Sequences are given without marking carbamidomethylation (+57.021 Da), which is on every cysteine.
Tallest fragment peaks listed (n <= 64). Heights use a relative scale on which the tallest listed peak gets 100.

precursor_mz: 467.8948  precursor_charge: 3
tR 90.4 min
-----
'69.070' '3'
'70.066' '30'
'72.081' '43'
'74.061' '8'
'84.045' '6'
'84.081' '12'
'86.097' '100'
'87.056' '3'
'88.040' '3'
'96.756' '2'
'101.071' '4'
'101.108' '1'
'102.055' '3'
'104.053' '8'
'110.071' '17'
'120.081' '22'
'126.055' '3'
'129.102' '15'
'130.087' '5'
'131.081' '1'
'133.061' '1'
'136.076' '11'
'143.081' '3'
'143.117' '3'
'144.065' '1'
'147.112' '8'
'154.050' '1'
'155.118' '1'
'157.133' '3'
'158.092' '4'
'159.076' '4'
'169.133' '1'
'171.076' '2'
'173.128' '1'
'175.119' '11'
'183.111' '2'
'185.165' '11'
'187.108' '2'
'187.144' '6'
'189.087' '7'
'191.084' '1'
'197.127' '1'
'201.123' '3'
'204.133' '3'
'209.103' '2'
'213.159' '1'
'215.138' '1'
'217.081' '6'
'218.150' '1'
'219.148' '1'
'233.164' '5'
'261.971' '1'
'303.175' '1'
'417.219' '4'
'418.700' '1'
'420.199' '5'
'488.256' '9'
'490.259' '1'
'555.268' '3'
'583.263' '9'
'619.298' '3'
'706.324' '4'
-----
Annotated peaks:
* 175.119 = y1
* 303.175 = y3
* 417.219 = y4
* 488.256 = y5
* 619.298 = y6
* 706.324 = y7
* 209.103 = b2
* 420.199 = b5
* 583.263 = b6
* 158.092 = y1-NH3
* 555.268 = a6
* 173.128 = internal-LS-CO
* 183.111 = internal-LS-H2O
* 201.123 = internal-LS
* 70.066 = Imm-P
* 86.097 = Imm-L/I
* 87.056 = Imm-N
* 104.053 = Imm-M
* 110.071 = Imm-H
* 136.076 = Imm-Y
Interpretation: HAGPGYLSMANAGR
Certainty: high, 99%
Not ruled out: none in contention
Mods: none; Elemental formula: C59H92N20O18S; Mass error: +0.5 ppm; Intensity explained: 52%; Cleavages seen: 9 of 13; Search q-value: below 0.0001; From protein: Peptidyl-prolyl cis-trans isomerase (TRIADDRAFT_37364, B3RS46); Position in protein: 118-131; Order taken from the database: H1-A2, G3-G5, A12-G13

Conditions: Taxonomy: Trichoplax sp. H2. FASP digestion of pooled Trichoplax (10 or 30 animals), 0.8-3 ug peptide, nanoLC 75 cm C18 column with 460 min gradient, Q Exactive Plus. The protease here was trypsin. How were the ions fragmented? By HCD.